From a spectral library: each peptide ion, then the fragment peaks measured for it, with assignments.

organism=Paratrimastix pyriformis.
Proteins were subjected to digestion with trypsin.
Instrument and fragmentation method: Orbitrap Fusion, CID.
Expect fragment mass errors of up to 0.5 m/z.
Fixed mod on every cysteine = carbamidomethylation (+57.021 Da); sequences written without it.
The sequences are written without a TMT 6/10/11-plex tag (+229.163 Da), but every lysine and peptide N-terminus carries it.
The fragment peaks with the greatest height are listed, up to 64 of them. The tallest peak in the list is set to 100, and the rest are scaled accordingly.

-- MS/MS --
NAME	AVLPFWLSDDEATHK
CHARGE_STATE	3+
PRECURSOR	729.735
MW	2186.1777
230.22; 12,
257.24; 16 "y2 2+ or b3 2+",
301.39; 8 "b1",
307.78; 7 "y3 2+",
343.54; 9,
376.33; 49 "y1",
377.26; 10 "y1 isotope",
398.99; 24,
400.38; 23 "b2",
407.85; 15 "y5 2+",
431.27; 10,
456.14; 8,
458.32; 6,
465.30; 15 "y6 2+",
465.98; 7,
472.46; 24 "b6 2+",
513.36; 100 "y2 or b3",
514.34; 30,
522.86; 6 "y7 2+",
529.04; 12 "b7 2+",
557.26; 6 "y8-H2O 2+",
566.25; 24 "y8 2+",
614.32; 50 "y3",
615.35; 12 "y3 isotope",
622.92; 13 "y9 2+",
685.35; 21 "y4",
686.31; 10 "y4 isotope",
698.44; 7,
709.30; 18,
714.78; 7,
715.89; 6,
718.08; 31,
723.92; 33 "precursor-H2O 3+",
757.47; 60 "b5",
758.47; 24 "b5 isotope",
814.37; 9 "y5",
815.46; 6 "y5 isotope",
829.61; 6,
838.06; 19 "y12 2+ or b13 2+",
892.71; 10,
894.81; 8 "y13 2+",
897.68; 12 "b14-H2O 2+",
906.28; 6,
906.88; 11 "b14 2+",
916.08; 9,
929.62; 8 "y6",
943.54; 31 "b6",
944.66; 37,
979.70; 6,
990.41; 6,
1015.81; 8,
1016.85; 20,
1017.53; 11,
1044.68; 10 "y7",
1056.74; 21 "b7",
1057.60; 21,
1131.61; 20 "y8",
1132.63; 14 "y8 isotope",
1258.80; 11 "b9",
1259.93; 9 "b9 isotope",
1373.76; 12 "b10",
1374.85; 11 "b10 isotope",
1503.93; 7,
1674.93; 5
Chance of being right: 0.99

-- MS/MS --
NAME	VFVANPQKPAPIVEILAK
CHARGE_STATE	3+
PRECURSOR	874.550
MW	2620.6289
301.31; 9 "a1",
329.21; 20 "b1",
376.31; 15 "y1",
447.48; 22 "y2",
448.29; 8,
476.27; 22 "b2",
560.42; 20 "y3",
575.28; 24 "b3",
576.39; 8 "b3 isotope",
583.38; 7,
646.36; 28 "b4",
647.39; 9 "b4 isotope",
657.95; 17,
658.55; 12,
671.85; 89 "b8 2+",
672.47; 81,
673.55; 32,
720.65; 12 "b9 2+",
742.30; 23,
756.28; 100 "b10 2+",
760.47; 54 "b5",
761.46; 16 "b5 isotope",
773.70; 20,
782.69; 9,
802.52; 12 "y5",
803.34; 11,
819.36; 22 "y11 2+",
847.44; 11,
861.19; 22 "b12 2+",
863.14; 7,
901.59; 19 "y6",
902.52; 7 "y6 isotope",
910.87; 22 "b13 2+",
931.55; 32 "y13 2+",
932.27; 54,
975.42; 34 "b14 2+",
976.54; 9,
980.54; 7,
985.60; 10 "b7",
989.04; 36 "y14 2+",
1002.64; 10,
1003.65; 7,
1015.71; 9,
1024.03; 12 "y15 2+",
1024.74; 35,
1032.05; 42 "b15 2+",
1074.17; 36 "y16 2+",
1088.52; 22 "b16 2+",
1111.84; 44 "y8",
1112.85; 26 "y8 isotope",
1113.80; 7,
1124.35; 15,
1147.72; 64,
1182.85; 9 "y9",
1197.31; 19,
1224.90; 9,
1232.77; 22,
1233.70; 62,
1234.62; 52,
1280.02; 81 "y10",
1281.02; 61 "y10 isotope",
1281.93; 8,
1342.94; 9 "b8",
1343.97; 8 "b8 isotope"
Chance of being right: 0.99

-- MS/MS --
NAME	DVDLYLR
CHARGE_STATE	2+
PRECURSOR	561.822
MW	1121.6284
175.05; 29 "y1",
176.11; 3,
228.29; 3,
230.30; 11,
247.29; 3,
248.25; 5,
249.19; 17,
271.26; 33,
271.96; 3,
273.33; 7,
277.18; 18,
288.29; 8 "y2",
343.26; 3,
345.27; 59 "b1",
346.04; 3,
416.29; 21 "a2",
417.22; 4,
434.25; 16 "y3-NH3",
443.24; 3,
444.27; 52 "b2",
445.06; 3,
451.20; 8 "y3",
461.38; 29,
471.42; 9,
486.54; 3,
487.24; 42,
512.54; 4,
515.38; 5,
522.37; 3,
529.45; 8,
530.28; 4,
539.00; 5,
540.76; 7,
546.38; 6 "y4-H2O",
547.31; 14 "y4-NH3",
548.37; 6 "y4-NH3 isotope",
550.11; 3,
552.75; 28 "precursor-H2O 2+",
559.25; 6 "b3",
614.88; 3,
652.90; 3,
653.74; 3,
662.44; 3 "y5-NH3",
671.48; 5,
672.41; 59 "b4",
676.46; 3,
677.08; 3,
679.32; 8 "y5",
731.17; 4,
764.78; 4,
778.50; 35 "y6",
779.60; 4 "y6 isotope",
807.40; 5,
835.52; 100 "b5",
893.57; 12,
920.57; 5 "a6",
947.66; 5,
948.56; 50 "b6",
950.40; 4,
964.49; 33,
965.56; 27,
966.56; 11,
967.49; 7,
968.65; 25
Chance of being right: 0.99